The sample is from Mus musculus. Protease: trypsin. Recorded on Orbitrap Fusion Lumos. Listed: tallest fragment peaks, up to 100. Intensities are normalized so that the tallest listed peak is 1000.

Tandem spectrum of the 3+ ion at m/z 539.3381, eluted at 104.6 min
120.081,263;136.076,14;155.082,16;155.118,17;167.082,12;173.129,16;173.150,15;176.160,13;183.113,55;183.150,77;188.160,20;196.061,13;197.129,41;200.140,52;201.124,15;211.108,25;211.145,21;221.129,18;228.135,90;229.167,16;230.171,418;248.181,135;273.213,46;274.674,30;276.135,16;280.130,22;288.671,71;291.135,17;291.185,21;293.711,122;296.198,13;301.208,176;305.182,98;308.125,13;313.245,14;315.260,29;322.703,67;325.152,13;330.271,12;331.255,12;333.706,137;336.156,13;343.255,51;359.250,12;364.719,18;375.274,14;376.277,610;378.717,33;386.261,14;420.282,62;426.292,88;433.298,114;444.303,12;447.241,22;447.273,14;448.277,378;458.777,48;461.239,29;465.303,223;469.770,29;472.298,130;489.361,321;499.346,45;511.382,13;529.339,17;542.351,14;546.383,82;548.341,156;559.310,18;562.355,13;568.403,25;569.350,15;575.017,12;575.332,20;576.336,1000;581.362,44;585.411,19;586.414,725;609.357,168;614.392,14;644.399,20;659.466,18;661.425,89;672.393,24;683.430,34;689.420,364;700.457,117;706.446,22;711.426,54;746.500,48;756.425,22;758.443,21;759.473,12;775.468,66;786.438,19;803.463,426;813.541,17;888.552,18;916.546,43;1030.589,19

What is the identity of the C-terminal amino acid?
K = lysine.

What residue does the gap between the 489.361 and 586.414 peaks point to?
Subtraction gives 97.053, which matches the residue mass of proline (P) (97.053).

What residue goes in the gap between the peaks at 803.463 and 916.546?
Delta = 113.083; match: leucine or isoleucine (L/I) (residue mass 113.084).

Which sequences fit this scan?
(+229.16)-AFQINLNPLK(+229.16) - 99%

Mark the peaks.
376.277: y1, 489.361: y2, 586.414: y3, 293.711: y3(2+), 700.457: y4, 813.541: y5, 301.208: b1, 448.277: b2, 576.336: b3, 689.420: b4, 803.463: b5, 916.546: b6, 1030.589: b7, 359.250: y1-17, 568.403: y3-18, 683.430: y4-17, 559.310: b3-17, 672.393: b4-17, 786.438: b5-17, 273.213: a1, 420.282: a2, 548.341: a3, 661.425: a4, 775.468: a5, 888.552: a6, 183.150: internal PL-28, 200.140: internal IN-28, 211.145: internal PL, 228.135: internal IN, 276.135: internal FQ, 120.081: imm. F, 230.171: tag ion

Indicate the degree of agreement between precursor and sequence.
We calculate m/z 539.3360, so the error is +3.8 ppm.

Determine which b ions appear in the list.
b1, b2, b3, b4, b5, b6 and b7.

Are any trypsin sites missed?
No, none.